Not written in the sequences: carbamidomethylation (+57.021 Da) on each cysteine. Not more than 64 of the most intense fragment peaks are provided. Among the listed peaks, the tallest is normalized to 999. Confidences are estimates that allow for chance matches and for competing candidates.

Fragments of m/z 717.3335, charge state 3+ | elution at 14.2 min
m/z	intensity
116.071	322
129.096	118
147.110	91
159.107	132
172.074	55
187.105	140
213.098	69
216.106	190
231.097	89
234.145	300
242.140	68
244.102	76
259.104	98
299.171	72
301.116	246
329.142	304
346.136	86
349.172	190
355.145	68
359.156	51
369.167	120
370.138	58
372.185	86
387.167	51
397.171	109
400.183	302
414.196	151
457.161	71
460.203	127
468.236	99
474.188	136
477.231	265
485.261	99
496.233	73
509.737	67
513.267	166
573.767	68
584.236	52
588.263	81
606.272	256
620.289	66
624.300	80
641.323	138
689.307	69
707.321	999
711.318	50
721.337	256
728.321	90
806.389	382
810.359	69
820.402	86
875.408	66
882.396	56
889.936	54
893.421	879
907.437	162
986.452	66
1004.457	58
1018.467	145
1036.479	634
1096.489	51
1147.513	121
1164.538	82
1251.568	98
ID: VDNALQSGNSQE[Methyl]SVTEQDSK
Estimated probability: 0.90
Elemental formula: C85H140N26O39 | Mass error: +0.7 ppm | Share of listed intensity explained: 71%
What each peak is:
116.071	322	n/a
129.096	118	n/a
147.110	91	n/a
159.107	132	n/a
172.074	55	n/a
187.105	140	a2
213.098	69	n/a
216.106	190	n/a
231.097	89	int(E[Methyl]S)
234.145	300	y2
242.140	68	n/a
244.102	76	n/a
259.104	98	int(SGN)
299.171	72	int(NAL)
301.116	246	int(DNA)
329.142	304	b3
346.136	86	int(SGNS)
349.172	190	y3
355.145	68	n/a
359.156	51	int(SQE[Methyl])
369.167	120	n/a
370.138	58	n/a
372.185	86	a4
387.167	51	n/a
397.171	109	n/a
400.183	302	b4
414.196	151	int(DNAL)
457.161	71	n/a
460.203	127	y4-NH3
468.236	99	n/a
474.188	136	n/a
477.231	265	y4
485.261	99	n/a
496.233	73	n/a
509.737	67	y9-H2O(2+)
513.267	166	b5
573.767	68	y10-H2O(2+)
584.236	52	n/a
588.263	81	y5-H2O
606.272	256	y5
620.289	66	n/a
624.300	80	b6-NH3
641.323	138	b6
689.307	69	y6-H2O
707.321	999	y6
711.318	50	n/a
721.337	256	n/a
728.321	90	n/a
806.389	382	y7
810.359	69	y15-H2O(2+)
820.402	86	n/a
875.408	66	y8-H2O
882.396	56	b9-NH3
889.936	54	n/a
893.421	879	y8
907.437	162	n/a
986.452	66	b10
1004.457	58	n/a
1018.467	145	y9-H2O
1036.479	634	y9
1096.489	51	n/a
1147.513	121	y10-NH3
1164.538	82	y10
1251.568	98	y11

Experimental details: The sample derives from Homo sapiens. Sample details: material: amniotic fluid. Proteins were digested with trypsin. The instrument in this experiment was Orbitrap Exploris 480.